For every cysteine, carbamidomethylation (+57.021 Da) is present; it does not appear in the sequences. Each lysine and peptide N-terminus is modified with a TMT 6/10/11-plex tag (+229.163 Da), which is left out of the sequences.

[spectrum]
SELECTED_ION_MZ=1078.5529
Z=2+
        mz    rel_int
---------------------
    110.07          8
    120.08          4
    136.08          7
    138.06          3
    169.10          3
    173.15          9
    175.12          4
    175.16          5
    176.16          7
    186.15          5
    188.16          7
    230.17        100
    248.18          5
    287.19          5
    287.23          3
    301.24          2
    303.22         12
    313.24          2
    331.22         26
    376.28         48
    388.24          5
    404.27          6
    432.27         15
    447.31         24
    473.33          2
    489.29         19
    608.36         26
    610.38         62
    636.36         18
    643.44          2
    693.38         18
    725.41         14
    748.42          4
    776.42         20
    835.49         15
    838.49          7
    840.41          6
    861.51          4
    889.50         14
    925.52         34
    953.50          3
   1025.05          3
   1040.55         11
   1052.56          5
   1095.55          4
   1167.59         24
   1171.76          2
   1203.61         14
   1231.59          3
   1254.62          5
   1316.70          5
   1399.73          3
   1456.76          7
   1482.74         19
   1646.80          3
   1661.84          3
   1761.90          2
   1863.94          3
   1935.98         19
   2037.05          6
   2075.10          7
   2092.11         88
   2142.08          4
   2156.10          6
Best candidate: TTGFGM[Oxidation]IYDSLDYAK
Estimated probability: 0.99
Lower-ranked matches: none
Chemical formula: C92[13C]8H152N18[15N]2O30S
Matched intensity: 71%
Bond coverage: 14 of 14
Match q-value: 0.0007
Protein: Small ribosomal subunit protein eS24 (RPS24, P62847)
Taxon: Homo sapiens
Order not fixed by the main ion series: none
Matched peaks: y(1) 376.28 | y(2) 447.31 | y(3) 610.38 | y(4) 725.41 | y(5) 838.49 | y(6) 925.52 | y(7) 1040.55 | y(8) 1203.61 | y(9) 1316.70 | b(1) 331.22 | b(2) 432.27 | b(3) 489.29 | b(4) 636.36 | b(5) 693.38 | b(6) 840.41 | b(7) 953.50 | b(9) 1231.59 | y(10)-CH4SO 1399.73 | y(11)-CH4SO 1456.76 | y(14)-CH4SO 1761.90 | b(6)-CH4SO 776.42 | b(7)-CH4SO 889.50 | b(8)-CH4SO 1052.56 | b(9)-CH4SO 1167.59 | b(10)-CH4SO 1254.62 | b(12)-CH4SO 1482.74 | a(1) 303.22 | a(2) 404.27 | a(4) 608.36 | p 2156.10 | imm. F 120.08 | imm. Y 136.08 | whole tag 230.17

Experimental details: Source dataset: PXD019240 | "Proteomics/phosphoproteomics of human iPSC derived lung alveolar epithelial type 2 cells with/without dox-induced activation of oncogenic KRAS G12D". This sample is of Homo sapiens origin. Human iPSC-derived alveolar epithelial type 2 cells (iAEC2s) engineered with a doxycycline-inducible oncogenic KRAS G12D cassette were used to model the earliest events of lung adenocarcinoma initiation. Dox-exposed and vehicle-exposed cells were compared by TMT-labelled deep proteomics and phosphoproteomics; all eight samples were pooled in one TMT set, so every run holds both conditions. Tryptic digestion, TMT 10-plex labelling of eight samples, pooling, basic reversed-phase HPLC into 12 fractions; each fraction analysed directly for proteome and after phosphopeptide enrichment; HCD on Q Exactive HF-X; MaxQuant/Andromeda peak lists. The sample: strain: iPSC line with NKX2-1 GFP and SFTPC tdTomato reporters; material: iPSC-derived alveolar epithelial type 2 cells; genotype: doxycycline-inducible KRAS G12D in AAVS1; extract: whole proteome; tmt mix: doxycycline vs vehicle. Digest: trypsin. Analysis was carried out on Q Exactive HF-X. Charge deconvolution was applied to those fragments whose charge was readable.